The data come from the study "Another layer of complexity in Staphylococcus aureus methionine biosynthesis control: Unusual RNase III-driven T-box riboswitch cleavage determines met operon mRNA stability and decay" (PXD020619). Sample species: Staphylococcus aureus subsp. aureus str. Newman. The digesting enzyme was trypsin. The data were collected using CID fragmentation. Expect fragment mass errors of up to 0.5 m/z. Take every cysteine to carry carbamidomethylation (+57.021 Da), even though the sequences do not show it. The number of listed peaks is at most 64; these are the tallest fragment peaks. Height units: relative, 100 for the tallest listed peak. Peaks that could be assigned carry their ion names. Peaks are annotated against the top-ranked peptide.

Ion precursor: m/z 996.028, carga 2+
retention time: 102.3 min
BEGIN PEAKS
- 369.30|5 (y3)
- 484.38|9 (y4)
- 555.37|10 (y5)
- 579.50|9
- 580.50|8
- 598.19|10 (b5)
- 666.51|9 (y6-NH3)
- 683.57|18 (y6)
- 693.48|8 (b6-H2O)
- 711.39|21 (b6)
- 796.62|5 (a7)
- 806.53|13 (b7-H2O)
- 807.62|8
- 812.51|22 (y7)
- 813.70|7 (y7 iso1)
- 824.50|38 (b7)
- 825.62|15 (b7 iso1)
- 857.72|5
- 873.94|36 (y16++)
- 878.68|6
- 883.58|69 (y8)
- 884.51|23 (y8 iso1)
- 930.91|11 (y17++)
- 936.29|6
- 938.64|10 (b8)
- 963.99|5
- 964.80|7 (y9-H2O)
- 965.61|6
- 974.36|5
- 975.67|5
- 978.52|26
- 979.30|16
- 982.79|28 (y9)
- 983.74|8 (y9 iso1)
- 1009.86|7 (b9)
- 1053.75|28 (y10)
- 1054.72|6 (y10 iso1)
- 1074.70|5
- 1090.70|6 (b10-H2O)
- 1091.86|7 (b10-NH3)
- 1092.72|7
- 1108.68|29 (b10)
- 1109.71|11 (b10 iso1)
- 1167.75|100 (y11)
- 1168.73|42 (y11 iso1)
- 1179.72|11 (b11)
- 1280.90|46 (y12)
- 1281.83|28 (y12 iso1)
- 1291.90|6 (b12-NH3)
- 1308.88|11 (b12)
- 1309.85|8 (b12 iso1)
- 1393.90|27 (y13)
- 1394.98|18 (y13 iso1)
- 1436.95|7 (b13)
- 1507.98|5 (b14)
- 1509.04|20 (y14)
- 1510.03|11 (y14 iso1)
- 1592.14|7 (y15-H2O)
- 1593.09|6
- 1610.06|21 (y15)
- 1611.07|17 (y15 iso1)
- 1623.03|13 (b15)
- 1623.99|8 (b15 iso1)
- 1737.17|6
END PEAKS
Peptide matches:
  MNK(+8.01)TDLINAVAEQADLTK(+8.01) (0.99)
Bond coverage: 15 of 17